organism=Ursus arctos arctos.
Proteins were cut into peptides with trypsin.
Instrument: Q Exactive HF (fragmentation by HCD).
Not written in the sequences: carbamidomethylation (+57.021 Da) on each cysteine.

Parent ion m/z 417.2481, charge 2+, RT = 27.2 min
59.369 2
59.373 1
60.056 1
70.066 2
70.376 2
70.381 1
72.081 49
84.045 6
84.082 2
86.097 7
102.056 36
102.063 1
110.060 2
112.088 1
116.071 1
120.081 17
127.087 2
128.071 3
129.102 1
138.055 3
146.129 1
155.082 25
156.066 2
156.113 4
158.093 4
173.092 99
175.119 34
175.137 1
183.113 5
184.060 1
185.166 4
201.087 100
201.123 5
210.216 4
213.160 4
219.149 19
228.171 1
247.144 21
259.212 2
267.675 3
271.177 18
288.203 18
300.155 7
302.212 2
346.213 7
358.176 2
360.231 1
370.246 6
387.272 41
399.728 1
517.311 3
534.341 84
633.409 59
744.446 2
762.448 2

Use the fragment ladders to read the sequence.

The precursor at m/z 417.2481, charge 2+, has a neutral mass of 832.482 Da.

y ladder, starting at 19.018 for water plus a proton, read from the C-terminus:
y1 175.119: +156.101 = R
y2 288.203: +113.084 = L/I
y3 387.272: +99.069 = V
y4 534.341: +147.069 = F
y5 633.409: +99.068 = V
y6 762.448: +129.039 = E
The last y ion falls 71.04 short of MH+, which corresponds to A

From the N-terminus, the b series, with one proton (1.007) as its origin:
b2 201.087: +200.080 = a mass that would fit A + E
b3 300.155: +99.068 = V

We match the spectrum to AEVFVIR, calculated mass 832.481 Da. These steps cannot tell L from I.

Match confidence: 99%
Fragment assignments: immonium V at 72.081; immonium E-H2O at 84.045; immonium L/I at 86.097; immonium E at 102.056; immonium R-NH3 at 112.088; immonium F at 120.081; y1-NH3 at 158.093; a2 at 173.092; y1 at 175.119; VI-CO internal at 185.166; b2 at 201.087; VI internal at 213.160; VF-CO internal at 219.149; VF internal at 247.144; y4 2+ at 267.675; y2-NH3 at 271.177; y2 at 288.203; b3 at 300.155; VFV internal at 346.213; FVI internal at 360.231; y3-NH3 at 370.246; y3 at 387.272; y4-NH3 at 517.311; y4 at 534.341; y5 at 633.409; y6-H2O at 744.446; y6 at 762.448